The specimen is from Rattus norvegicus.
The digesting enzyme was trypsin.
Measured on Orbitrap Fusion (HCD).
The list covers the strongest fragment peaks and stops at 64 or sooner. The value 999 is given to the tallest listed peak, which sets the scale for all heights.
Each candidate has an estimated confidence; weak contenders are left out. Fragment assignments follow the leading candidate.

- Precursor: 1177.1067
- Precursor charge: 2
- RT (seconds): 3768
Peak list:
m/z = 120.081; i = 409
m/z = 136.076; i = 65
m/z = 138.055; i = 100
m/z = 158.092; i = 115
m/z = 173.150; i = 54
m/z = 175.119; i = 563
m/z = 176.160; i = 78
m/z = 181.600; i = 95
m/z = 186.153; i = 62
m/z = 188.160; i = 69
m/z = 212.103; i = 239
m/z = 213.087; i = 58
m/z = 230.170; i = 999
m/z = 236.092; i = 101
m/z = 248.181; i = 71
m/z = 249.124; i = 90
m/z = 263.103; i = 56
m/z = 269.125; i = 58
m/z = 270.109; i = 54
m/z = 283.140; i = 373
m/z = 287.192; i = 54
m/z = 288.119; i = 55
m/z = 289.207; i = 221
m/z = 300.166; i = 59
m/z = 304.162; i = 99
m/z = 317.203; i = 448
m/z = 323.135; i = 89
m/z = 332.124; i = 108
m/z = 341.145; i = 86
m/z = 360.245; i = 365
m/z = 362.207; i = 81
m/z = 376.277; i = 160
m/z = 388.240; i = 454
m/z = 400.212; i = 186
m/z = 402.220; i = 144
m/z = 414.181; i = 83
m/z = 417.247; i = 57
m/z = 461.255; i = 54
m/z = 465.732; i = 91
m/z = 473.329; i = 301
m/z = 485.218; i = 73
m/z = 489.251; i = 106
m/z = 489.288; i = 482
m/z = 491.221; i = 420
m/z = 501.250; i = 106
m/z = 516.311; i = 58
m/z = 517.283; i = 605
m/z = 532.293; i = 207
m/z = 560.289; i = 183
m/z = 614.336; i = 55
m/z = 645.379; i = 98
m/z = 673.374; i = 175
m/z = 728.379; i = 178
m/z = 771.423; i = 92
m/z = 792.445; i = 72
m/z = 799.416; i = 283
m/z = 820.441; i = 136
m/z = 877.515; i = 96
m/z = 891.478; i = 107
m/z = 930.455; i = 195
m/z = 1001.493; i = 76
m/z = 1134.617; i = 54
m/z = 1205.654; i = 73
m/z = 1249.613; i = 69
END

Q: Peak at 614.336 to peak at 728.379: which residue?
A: The step is 114.043; asparagine (N) has residue mass 114.043 and matches it.

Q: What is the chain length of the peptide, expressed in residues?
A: It contains 20 residues.

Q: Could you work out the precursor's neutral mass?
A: 2352.199 Da = 2 × (m/z − 1.00728).

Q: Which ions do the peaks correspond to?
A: 175.119 y1 +R, 304.162 y2 +E, 417.247 y3 +L, 516.311 y4 +V, 877.515 y7 +TFL, 1134.617 y10 +AGE, 1205.654 y11 +A, 317.203 b1 +(+229.16)-S, 388.240 b2 +A, 517.283 b3 +E, 614.336 b4 +P, 728.379 b5 +N, 799.416 b6 +A, 930.455 b7 +M, 1001.493 b8 +A, 158.092 y1-NH3, 289.207 a1, 360.245 a2, 489.288 a3, 771.423 a6, 212.103 int PN, 249.124 int TF, 270.109 int GET-H2O, 283.140 int PNA, 288.119 int GET, 323.135 int EPN-H2O, 341.145 int EPN, 362.207 int TFL, 414.181 int PNAM, 485.218 int PNAMA, 120.081 imm F, 230.170 whole tag

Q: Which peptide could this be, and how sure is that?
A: (+229.16)-SAEPNAMAFAAGETFLVLER - 0.99

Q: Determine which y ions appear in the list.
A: y1, y2, y3, y4, y7, y10 and y11.

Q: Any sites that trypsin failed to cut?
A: No missed sites.

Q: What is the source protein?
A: NCK interacting protein with SH3 domain (Nckipsd, D3ZWX4), residues 67 to 86; number of other genes with the same peptide: 1.

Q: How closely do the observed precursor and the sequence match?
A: m/z (calc) = 1177.1066; error = +0.1 ppm.